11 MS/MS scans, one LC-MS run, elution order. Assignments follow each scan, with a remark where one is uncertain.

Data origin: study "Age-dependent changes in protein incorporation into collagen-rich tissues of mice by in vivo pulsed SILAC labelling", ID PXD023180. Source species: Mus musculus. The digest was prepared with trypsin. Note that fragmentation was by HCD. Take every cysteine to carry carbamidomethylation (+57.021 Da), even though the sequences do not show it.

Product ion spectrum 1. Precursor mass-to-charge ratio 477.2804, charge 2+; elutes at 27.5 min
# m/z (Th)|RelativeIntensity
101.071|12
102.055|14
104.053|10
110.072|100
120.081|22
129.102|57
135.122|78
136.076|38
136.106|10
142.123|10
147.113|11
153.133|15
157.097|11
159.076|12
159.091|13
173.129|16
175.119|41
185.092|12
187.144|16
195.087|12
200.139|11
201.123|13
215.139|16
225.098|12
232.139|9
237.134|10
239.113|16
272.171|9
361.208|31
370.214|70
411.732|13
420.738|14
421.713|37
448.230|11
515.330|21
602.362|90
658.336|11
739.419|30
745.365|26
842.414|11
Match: LTHSLNIR
How sure: strong
Elemental formula: C41H72N14O12; Precursor error: +0.9 ppm; Cleavages seen: 5 of 7; Source protein: Titin (Ttn, A2ASS6); Protein positions: 3027-3034
Assignments: 110.072 -> imm. H; 173.129 -> internal SL-CO; 175.119 -> y1; 187.144 -> a2; 201.123 -> internal SL; 215.139 -> b2; 225.098 -> internal HS; 239.113 -> internal TH; 361.208 -> y6-H2O^2+; 370.214 -> y6^2+; 411.732 -> y7-H2O^2+; 420.738 -> y7^2+; 515.330 -> y4; 602.362 -> y5; 739.419 -> y6

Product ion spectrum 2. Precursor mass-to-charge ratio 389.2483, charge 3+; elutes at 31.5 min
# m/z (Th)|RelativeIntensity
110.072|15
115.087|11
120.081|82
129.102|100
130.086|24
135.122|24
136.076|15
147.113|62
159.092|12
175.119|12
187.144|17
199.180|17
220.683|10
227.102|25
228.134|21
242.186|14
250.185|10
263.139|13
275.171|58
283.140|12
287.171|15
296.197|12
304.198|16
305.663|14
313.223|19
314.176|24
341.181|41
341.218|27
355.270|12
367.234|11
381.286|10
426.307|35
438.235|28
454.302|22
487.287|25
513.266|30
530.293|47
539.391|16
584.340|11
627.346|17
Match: KIAILPGPAGTK
How sure: strong
Elemental formula: C54H96N14O14; Precursor error: +0.0 ppm; Cleavages seen: 6 of 11; Source protein: MHC class I antigen (H2-T13, O19440); Protein positions: 333-344
Assignments: 129.102 -> y1-H2O; 130.086 -> y1-NH3; 147.113 -> y1; 228.134 -> y5-H2O^2+; 242.186 -> b2; 283.140 -> internal GPAG; 287.171 -> y3-H2O; 296.197 -> b3-NH3; 305.663 -> y7-NH3^2+; 313.223 -> b3; 314.176 -> y7^2+; 426.307 -> b4; 513.266 -> y6-NH3; 530.293 -> y6; 539.391 -> b5; 627.346 -> y7

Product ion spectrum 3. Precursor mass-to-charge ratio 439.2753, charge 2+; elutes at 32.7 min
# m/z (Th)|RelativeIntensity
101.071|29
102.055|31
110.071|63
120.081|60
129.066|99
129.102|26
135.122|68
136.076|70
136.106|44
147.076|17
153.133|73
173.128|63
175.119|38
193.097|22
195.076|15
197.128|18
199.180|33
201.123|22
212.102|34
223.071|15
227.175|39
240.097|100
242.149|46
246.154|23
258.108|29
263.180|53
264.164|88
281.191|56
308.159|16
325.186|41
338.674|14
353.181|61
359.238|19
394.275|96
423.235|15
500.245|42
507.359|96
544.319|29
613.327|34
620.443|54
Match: no confident match

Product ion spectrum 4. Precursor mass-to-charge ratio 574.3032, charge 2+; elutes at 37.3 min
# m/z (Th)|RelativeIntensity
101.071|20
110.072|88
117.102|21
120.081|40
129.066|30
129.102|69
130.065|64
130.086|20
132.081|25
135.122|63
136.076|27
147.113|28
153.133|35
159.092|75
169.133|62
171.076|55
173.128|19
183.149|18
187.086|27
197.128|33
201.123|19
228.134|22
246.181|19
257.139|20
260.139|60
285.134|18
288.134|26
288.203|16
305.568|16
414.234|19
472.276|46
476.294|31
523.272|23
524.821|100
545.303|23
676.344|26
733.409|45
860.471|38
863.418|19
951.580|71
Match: TWSTVTPEVK
How sure: moderate
Assignments: 129.102 -> y1-H2O; 130.086 -> y1-NH3; 147.113 -> y1; 159.092 -> imm. W; 246.181 -> y2; 260.139 -> a2; 288.134 -> b2; 472.276 -> y4; 860.471 -> y8

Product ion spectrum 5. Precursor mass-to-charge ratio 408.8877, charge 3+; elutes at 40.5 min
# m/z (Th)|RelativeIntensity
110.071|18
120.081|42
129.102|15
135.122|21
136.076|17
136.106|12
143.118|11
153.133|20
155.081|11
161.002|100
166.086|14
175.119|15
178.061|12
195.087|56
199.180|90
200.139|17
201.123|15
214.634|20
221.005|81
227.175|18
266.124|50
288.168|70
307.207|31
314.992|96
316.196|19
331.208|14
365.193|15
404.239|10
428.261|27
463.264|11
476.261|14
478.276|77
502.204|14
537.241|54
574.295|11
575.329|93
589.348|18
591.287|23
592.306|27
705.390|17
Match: no reliable match

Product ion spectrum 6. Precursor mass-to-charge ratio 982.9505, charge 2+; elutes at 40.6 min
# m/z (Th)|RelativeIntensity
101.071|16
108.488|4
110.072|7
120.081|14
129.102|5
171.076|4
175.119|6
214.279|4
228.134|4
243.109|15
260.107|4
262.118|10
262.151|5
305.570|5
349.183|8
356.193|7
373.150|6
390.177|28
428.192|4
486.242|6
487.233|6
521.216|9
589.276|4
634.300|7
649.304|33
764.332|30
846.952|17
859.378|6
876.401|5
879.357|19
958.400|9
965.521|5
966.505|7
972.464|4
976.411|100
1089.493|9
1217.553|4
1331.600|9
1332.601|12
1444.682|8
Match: not identified

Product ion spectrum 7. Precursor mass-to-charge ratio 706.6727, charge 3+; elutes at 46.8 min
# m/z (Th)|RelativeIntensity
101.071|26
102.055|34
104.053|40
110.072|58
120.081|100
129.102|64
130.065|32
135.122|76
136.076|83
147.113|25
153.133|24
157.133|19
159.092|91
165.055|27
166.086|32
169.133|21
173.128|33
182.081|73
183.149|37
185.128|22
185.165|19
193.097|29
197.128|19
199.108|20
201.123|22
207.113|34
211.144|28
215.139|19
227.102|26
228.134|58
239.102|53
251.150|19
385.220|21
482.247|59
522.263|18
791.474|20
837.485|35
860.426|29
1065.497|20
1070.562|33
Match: unassigned

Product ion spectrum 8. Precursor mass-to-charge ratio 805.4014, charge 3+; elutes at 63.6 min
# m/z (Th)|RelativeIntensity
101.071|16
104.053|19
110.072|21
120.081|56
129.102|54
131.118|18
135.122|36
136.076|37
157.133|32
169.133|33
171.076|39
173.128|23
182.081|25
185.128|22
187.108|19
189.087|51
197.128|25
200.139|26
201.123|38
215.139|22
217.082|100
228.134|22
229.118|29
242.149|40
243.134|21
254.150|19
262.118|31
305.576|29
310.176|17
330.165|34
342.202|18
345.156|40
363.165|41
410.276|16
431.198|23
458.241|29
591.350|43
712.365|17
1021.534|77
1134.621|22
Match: unknown

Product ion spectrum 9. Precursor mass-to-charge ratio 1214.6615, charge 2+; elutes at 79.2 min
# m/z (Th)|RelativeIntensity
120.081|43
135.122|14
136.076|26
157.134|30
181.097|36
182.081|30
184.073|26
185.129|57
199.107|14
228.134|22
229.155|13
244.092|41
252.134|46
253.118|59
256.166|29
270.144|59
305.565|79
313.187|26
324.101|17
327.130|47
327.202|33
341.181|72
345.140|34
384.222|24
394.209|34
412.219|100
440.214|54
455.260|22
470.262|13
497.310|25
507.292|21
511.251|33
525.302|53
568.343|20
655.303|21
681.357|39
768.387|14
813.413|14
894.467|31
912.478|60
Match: no confident match

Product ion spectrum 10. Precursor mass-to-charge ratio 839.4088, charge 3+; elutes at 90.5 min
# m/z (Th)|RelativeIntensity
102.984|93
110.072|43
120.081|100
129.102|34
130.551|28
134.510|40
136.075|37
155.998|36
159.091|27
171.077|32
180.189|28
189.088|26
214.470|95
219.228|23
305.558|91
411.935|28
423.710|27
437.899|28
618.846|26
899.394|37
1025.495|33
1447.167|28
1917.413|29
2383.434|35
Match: unidentified

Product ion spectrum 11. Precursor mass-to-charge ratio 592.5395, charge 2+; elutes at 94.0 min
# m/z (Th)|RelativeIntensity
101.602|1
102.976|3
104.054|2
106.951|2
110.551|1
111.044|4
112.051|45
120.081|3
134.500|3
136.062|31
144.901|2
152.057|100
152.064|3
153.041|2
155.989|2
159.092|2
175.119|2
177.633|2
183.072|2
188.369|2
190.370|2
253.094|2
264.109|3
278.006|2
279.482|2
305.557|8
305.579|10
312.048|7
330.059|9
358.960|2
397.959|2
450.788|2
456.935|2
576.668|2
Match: no reliable match